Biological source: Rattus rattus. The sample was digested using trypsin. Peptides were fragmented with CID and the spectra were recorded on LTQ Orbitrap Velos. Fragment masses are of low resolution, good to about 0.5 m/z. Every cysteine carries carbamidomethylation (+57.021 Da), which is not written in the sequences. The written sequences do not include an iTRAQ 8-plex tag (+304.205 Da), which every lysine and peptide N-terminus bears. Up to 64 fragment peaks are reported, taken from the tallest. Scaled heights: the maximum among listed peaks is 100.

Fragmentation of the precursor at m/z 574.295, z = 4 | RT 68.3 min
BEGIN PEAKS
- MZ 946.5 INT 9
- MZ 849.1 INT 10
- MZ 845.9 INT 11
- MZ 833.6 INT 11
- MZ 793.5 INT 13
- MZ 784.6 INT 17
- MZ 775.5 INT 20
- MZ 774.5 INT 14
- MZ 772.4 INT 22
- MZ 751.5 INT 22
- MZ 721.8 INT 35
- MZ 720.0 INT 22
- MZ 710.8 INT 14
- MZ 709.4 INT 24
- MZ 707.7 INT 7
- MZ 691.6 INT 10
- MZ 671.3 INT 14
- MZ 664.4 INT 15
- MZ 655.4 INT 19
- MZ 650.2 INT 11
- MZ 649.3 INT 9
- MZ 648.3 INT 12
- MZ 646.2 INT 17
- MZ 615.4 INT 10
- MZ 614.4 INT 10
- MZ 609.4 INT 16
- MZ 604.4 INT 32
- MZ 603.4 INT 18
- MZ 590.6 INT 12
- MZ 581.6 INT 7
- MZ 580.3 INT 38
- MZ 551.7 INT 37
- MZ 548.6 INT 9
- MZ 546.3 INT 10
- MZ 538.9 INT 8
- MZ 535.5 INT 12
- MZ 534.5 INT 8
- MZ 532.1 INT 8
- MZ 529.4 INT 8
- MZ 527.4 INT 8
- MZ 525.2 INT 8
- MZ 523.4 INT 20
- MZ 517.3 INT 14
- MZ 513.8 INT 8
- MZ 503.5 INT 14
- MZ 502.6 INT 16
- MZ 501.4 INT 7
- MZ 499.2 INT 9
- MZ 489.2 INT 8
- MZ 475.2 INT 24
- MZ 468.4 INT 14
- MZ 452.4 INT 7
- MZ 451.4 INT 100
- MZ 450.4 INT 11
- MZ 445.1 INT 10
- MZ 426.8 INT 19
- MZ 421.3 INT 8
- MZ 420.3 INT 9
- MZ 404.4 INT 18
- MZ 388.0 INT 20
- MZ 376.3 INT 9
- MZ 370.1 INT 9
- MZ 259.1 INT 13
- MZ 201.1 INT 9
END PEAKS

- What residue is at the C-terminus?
  Lysine (K).

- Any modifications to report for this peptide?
  Yes, list oxidation on M9.

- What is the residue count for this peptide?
  Peptide length = 14 residues.

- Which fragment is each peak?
  451.4 (y1); 580.3 (y2); 709.4 (y3); 614.4 (y7++); 671.3 (y8++); 721.8 (y9++); 772.4 (y10++); 845.9 (y11++); 404.4 (b1); 604.4 (b3); 751.5 (b4); 534.5 (b7++); 664.4 (b9++); 793.5 (b11++); 720.0 (b10-H2O++); 784.6 (b11-H2O++); 849.1 (b12-H2O++); 376.3 (a1); 452.4 (y1 13C)

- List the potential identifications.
  VAEFTTNLM[Oxidation]EEEEK (very strong, 99%)

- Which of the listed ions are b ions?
  b1, b3, b4, b7, b9 and b11.

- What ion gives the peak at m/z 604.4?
  It is b3 at m/z 604.4: the first 3 residues (VAE), charge 1+.

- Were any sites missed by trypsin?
  No missed cleavages.

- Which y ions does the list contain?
  y1, y2, y3, y7, y8, y9, y10 and y11.